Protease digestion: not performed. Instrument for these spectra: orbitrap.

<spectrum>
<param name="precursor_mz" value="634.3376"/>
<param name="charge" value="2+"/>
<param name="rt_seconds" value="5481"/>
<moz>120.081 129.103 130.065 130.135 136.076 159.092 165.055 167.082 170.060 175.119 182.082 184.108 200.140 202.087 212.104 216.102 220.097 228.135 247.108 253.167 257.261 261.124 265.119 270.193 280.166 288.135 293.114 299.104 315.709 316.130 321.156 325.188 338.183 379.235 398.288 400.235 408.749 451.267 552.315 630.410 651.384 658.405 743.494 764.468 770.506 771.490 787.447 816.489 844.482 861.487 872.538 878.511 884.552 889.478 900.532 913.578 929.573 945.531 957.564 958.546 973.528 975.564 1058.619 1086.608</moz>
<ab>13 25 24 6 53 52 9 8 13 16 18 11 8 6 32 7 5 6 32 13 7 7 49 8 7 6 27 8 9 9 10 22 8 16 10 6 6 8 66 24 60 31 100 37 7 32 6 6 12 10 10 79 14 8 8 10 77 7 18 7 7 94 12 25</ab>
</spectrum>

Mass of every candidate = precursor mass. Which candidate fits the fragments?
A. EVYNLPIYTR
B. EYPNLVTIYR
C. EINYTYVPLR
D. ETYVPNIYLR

EYPNLVTIYR, listed as B.

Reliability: 0.99
Peak annotations:
- 136.076: immonium Y
- 175.119: y_1+
- 184.108: int(PN-CO)
- 200.140: int(NL-CO)
- 212.104: int(PN)
- 228.135: int(NL)
- 261.124: int(YP)
- 265.119: a_2+
- 293.114: b_2+
- 321.156: y_2-NH3+
- 325.188: int(PNL)
- 338.183: y_2+
- 451.267: y_3+
- 552.315: y_4+
- 651.384: y_5+
- 764.468: y_6+
- 861.487: y_7-NH3+
- 878.511: y_7+
- 958.546: y_8-NH3+
- 975.564: y_8+